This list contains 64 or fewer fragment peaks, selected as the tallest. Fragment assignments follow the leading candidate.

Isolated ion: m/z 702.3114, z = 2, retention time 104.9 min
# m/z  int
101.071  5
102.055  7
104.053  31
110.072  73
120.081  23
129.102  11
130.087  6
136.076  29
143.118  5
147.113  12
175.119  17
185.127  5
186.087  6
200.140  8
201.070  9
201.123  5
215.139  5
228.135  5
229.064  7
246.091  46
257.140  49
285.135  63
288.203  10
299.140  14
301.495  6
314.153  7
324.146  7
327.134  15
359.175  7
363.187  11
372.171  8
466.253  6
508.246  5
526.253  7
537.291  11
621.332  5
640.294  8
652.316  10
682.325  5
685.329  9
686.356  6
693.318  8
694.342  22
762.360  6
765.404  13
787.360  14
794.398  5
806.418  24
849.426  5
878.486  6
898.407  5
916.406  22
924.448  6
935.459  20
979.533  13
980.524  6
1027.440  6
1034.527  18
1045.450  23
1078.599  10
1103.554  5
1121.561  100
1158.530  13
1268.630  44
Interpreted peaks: 147.113: y1 +K, 363.187: y3 +SE, 526.253: y4 +Y, 640.294: y5 +N, 787.360: y6 +F, 916.406: y7 +E, 1045.450: y8 +E, 1158.530: y9 +L, 246.091: b2 +MN, 359.175: b3 +L, 129.102: y1-H2O, 130.087: y1-NH3, 508.246: y4-H2O, 1027.440: y8-H2O, 229.064: b2-NH3, 102.055: immonium E, 104.053: immonium M, 120.081: immonium F, 136.076: immonium Y
Rank 1: MNLEEFNYSEK [firm, 99%]
Modifications: none | Bond coverage: 8 of 10 | Neutral mass: 1402.608 Da

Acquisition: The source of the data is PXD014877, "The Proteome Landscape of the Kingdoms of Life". The protein sample was treated with trypsin for digestion. How were the spectra acquired? On Q Exactive, using HCD.